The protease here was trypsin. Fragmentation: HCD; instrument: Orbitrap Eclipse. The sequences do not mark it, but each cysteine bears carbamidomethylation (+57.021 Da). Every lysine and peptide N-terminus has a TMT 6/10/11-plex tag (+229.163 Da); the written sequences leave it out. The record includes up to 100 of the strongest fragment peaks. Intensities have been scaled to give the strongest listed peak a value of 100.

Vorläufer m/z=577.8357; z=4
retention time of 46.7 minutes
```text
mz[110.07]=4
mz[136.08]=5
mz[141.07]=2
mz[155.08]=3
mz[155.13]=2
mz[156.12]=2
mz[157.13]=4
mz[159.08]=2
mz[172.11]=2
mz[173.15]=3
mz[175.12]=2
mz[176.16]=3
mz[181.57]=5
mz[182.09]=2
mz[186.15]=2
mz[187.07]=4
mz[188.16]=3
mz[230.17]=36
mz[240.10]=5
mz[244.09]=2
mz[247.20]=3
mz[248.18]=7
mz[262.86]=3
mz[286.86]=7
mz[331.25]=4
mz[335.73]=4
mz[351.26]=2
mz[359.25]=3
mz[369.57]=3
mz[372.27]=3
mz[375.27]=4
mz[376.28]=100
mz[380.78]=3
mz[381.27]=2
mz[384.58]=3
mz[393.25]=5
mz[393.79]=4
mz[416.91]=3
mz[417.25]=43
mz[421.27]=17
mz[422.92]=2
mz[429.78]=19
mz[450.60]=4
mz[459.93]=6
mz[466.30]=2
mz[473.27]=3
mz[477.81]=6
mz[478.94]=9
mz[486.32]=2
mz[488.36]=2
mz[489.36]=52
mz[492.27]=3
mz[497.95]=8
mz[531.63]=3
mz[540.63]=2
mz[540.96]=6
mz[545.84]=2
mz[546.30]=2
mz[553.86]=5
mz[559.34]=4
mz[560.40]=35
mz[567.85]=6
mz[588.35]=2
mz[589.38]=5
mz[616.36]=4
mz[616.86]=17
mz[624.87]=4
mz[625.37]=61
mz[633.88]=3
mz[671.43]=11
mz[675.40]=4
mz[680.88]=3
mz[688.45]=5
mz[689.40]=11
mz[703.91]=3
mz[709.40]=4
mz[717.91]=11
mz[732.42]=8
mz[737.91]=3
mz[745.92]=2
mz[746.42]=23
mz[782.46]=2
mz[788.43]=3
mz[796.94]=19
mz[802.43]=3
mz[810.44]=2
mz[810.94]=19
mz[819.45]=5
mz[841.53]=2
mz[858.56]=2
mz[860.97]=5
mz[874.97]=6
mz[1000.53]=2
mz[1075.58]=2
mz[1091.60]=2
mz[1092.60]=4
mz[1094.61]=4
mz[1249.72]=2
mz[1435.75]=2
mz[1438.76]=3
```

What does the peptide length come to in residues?
Residues: 14.

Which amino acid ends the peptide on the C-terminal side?
Lysine [K].

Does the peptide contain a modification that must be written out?
No, none.

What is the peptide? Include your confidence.
1. KRDIYDQGGEQAIK: firm

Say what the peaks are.
y1 376.28, y2 489.36, y3 560.40, y4 688.45, b2++ 372.27, b3 858.56, b3++ 429.78, b3+++ 286.86, b4++ 486.32, b5++ 567.85, b6 1249.72, b6++ 625.37, b6+++ 417.25, b7++ 689.40, b7+++ 459.93, b8++ 717.91, b8+++ 478.94, b9++ 746.42, b9+++ 497.95, b10++ 810.94, b10+++ 540.96, b11++ 874.97, y1-NH3 359.25, y4-NH3 671.43, b3-NH3 841.53, b3-NH3++ 421.27, b4-NH3++ 477.81, b5-NH3++ 559.34, b6-H2O++ 616.36, b6-NH3++ 616.86, b7-NH3++ 680.88, b8-NH3++ 709.40, b9-NH3++ 737.91, b10-NH3++ 802.43, internal-GE-CO 159.08, internal-GE 187.07, internal-DQ 244.09, Y immonium 136.08, intact tag 230.17

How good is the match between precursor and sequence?
The error is -0.8 ppm, given a calculated m/z of 577.8362.

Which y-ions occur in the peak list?
y1, y2, y3 and y4.